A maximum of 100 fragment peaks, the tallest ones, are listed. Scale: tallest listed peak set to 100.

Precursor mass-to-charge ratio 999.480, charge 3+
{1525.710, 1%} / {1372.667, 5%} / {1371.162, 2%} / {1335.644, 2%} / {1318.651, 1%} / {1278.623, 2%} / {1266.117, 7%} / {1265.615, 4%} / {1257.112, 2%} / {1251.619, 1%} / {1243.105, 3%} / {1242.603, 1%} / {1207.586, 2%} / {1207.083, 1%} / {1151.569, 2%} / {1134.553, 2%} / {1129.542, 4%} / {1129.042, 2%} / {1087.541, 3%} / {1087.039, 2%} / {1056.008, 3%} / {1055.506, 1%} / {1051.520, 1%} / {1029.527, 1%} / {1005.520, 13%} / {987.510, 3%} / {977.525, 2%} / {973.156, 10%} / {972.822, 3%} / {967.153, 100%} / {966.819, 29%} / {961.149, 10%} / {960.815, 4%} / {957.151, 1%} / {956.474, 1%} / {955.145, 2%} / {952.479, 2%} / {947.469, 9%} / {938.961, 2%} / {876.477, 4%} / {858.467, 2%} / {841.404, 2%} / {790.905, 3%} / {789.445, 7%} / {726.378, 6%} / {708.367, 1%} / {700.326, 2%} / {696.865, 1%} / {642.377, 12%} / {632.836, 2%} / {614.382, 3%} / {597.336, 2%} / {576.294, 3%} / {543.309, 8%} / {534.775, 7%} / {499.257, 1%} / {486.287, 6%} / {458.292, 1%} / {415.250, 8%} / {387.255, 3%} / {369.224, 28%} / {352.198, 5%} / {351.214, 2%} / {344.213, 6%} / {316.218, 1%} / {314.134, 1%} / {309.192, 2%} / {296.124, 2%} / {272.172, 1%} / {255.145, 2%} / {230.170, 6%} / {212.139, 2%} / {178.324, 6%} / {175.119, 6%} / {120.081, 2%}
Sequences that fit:
  (+229.16)-NAAGVFSEPSESTGAIT(+79.97)ARDEVEPPR: 98%
Molecular formula: C121[13C]4H200N34[15N]O48P | Calculated monoisotopic mass: 2995.4127 Da | Intensity explained: 59% | Cleavages seen: 17 of 25 | Source protein: Titin (Ttn, A2ASS6) | Protein positions: 24306-24331 | Species: Mus musculus | Observed mass: 2995.418 Da | Stretches of unproven order: P9-E11, S12-T17, V22-E23
Ion assignments: 966.82 is precursor-H3PO4 3+, 369.22 is y3, 1005.52 is b8, 642.38 is b5, 947.47 is y18-H3PO4 2+, 415.25 is b2, 543.31 is b4, 789.45 is b6, 534.78 is y9 2+, 1266.12 is b23-H3PO4 2+ 13C, 344.21 is b1, 486.29 is b3, 726.38 is y6, 230.17 is whole tag, 175.12 is y1, 352.20 is y3-NH3, 876.48 is b7, 1265.62 is b23-H3PO4 2+, 1129.54 is y21-H3PO4 2+ 13C, 387.26 is a2, 614.38 is a5, 790.91 is y15-H3PO4 2+, 1056.01 is y20-H3PO4 2+ 13C, 987.51 is b8-H2O, 576.29 is y10-H3PO4 2+, 1243.11 is y24-H3PO4 2+ 13C, 1087.54 is b20-H3PO4 2+ 13C, 597.34 is y5, 1207.59 is y23-H3PO4 2+ 13C, 1129.04 is y21-H3PO4 2+, 841.40 is y7, 255.15 is y2-NH3, 351.21 is y3-H2O, 977.53 is a8, 296.12 is internal-SEP-H2O, 858.47 is b7-H2O, 120.08 is imm. F, 1087.04 is b20-H3PO4 2+, 632.84 is y11-H3PO4 2+, 316.22 is a1, 696.87 is y13-H3PO4 2+, 499.26 is y8 2+, 1051.52 is y9-NH3, 1318.65 is b11, 272.17 is y2, 1055.51 is y20-H3PO4 2+, 1207.08 is y23-H3PO4 2+, 314.13 is internal-SEP, 458.29 is a3, 708.37 is y6-H2O, 1029.53 is b19-H3PO4 2+, 1242.60 is y24-H3PO4 2+

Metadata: The sample is from Mus musculus. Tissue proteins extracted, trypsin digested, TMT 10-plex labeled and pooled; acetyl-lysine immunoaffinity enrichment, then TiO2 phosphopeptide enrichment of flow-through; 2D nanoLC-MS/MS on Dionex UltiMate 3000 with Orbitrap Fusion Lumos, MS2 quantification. The sample: strain: C57BL/6J; material: quadriceps muscle; extract: TiO2 phosphopeptide enrichment (acetyl-lysine flow-through); sex: male; mixed groups: young, aged, aged + Corylin, pooled reference. Protease: trypsin. Recorded on Orbitrap Fusion Lumos.